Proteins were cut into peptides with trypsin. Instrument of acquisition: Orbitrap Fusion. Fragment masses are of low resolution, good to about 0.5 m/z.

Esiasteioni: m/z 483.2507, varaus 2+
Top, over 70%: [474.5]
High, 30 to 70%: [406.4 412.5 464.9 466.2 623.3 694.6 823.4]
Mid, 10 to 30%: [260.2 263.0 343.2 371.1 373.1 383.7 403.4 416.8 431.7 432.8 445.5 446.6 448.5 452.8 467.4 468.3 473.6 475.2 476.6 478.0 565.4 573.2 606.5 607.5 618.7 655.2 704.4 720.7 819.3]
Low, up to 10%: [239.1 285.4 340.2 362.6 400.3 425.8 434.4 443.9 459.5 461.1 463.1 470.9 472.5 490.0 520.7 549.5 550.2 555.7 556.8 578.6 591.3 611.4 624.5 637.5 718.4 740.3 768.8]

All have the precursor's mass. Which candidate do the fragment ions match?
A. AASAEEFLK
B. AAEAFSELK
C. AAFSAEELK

AAEAFSELK (B).

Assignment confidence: secure
Assignments:
- 260.2: y2
- 623.3: y5
- 694.6: y6
- 823.4: y7
- 412.5: y7++
- 343.2: b4
- 819.3: b8
- 474.5: precursor-H2O++
- 624.5: y5 13C